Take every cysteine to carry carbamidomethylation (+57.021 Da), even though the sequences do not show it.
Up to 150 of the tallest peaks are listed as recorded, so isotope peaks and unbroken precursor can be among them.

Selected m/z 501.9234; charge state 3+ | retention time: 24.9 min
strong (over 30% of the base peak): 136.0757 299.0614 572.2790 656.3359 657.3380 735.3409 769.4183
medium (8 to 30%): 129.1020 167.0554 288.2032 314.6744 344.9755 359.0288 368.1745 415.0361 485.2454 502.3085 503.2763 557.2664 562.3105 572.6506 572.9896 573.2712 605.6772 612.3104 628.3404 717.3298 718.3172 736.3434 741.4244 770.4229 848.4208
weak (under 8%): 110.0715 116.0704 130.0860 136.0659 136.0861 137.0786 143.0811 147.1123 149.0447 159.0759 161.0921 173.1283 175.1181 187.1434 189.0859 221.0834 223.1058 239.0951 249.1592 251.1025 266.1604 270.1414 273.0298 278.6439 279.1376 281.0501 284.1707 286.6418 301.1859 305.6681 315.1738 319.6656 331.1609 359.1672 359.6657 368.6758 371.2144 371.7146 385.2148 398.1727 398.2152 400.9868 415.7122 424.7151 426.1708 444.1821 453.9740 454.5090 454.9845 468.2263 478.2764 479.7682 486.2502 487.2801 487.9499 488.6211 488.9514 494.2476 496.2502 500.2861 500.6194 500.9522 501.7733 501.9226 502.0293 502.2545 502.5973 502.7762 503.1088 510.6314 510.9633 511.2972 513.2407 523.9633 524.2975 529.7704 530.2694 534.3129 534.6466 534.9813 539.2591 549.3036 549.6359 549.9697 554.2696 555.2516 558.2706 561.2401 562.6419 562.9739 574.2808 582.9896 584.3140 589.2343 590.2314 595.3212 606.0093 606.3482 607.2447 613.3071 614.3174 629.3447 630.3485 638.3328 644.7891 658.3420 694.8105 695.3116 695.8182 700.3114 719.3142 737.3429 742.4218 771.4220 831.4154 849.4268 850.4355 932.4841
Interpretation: SDRPTVIYSSNHK (prob. 99%)
Modifications: none | Elemental formula: C64H102N20O22 | Monoisotopic mass: 1502.7478 Da | Precursor mass error: +0.4 ppm | Intensity explained: 58% | Cleavages seen: 9 of 12 | Protein: DNA damage-binding protein 1 (DDB1, Q16531) | Protein's organism: Homo sapiens | Precursor neutral mass: 1502.748 Da
Marked peaks: 656.34 b6 | 735.34 y6 | 572.28 y5 | 769.42 b7 | 136.08 imm(Y) | 657.34 b6 iso1 | 628.34 a6 | 736.34 y6 iso1 | 557.27 b5 | 770.42 b7 iso1 | 848.42 y7 | 368.17 y6²⁺ | 741.42 a7 | 485.25 y4 | 718.32 y6-NH3 | 129.10 y1-H2O | 717.33 y6-H2O | 555.25 y5-NH3 | 658.34 b6 iso2 | 110.07 imm(H) | 359.17 b3 | 737.34 y6 iso2 | 284.17 y2 | 539.26 b5-H2O | 629.34 a6 iso1 | 286.64 y5²⁺ | 771.42 b7 iso2 | 266.16 y2-H2O | 719.31 y6-NH3 iso1 | 137.08 imm(Y) iso1 | 849.43 y7 iso1 | 554.27 y5-H2O | 558.27 b5 iso1 | 368.68 y6²⁺ iso1 | 147.11 y1 | 742.42 a7 iso1 | 398.22 y3 | 385.21 b7²⁺ | 426.17 int SSNH | 486.25 y4 iso1 | 501.92 parent³⁺ | 932.48 b8 | 130.09 y1-NH3 | 638.33 b6-H2O | 424.72 y7²⁺ | 251.10 int YS | 630.35 a6 iso2 | 496.25 parent-NH3³⁺ | 319.67 b6-H2O²⁺ | 850.44 y7 iso2 | 223.11 int YS-CO | 279.14 b5²⁺ | 468.23 y4-NH3 | 415.71 y7-H2O²⁺

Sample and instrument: Sample origin: Homo sapiens. Ion dissociation was performed by HCD.